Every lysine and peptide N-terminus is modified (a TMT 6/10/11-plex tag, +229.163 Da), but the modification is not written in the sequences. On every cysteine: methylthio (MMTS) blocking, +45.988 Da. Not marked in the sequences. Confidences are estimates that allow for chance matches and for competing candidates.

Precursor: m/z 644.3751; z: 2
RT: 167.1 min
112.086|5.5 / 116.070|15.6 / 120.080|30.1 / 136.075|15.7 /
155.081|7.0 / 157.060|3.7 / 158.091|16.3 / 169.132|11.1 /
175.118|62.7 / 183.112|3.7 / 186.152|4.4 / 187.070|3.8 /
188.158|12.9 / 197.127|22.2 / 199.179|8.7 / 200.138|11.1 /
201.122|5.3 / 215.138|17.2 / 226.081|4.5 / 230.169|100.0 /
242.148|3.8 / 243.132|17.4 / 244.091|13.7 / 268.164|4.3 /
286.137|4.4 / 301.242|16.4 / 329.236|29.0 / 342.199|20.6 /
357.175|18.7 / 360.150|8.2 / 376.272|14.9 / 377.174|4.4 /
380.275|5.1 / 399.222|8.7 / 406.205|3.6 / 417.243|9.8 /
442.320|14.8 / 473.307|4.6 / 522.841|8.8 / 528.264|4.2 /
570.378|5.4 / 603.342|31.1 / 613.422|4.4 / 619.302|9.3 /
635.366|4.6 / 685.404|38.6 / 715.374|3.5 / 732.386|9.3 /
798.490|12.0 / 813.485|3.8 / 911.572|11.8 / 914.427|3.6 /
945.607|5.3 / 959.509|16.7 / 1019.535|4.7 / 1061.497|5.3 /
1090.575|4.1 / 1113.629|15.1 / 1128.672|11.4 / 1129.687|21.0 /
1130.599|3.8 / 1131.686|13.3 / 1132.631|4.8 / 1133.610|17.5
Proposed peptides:
#1 VLQDLLSDR | 0.99
Modified residues: only the fixed ones | Elemental formula: C53[13C]4H99N14[15N]O18 | Calculated mass: 1286.7397 Da | Precursor mass error: -3.1 ppm | Intensity explained: 52% | Cleavages seen: 7 of 8 | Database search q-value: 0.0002 | Residues whose order the peaks leave open: S7-D8
Annotated peaks:
175.118	y1
377.174	y3
603.342	y5
959.509	y8
329.236	b1
442.320	b2
570.378	b3
685.404	b4
798.490	b5
911.572	b6
1113.629	b8
158.091	y1-NH3
360.150	y3-NH3
301.242	a1
635.366	prec-H2O^2+
342.199	DLL internal
357.175	LQD internal
112.086	imm. R-NH3
230.169	tag ion

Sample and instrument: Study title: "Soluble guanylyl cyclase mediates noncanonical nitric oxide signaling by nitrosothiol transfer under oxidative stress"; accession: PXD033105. Species listed for the study: Mus musculus and Rattus norvegicus. The protease here was trypsin. Measured on Q Exactive HF.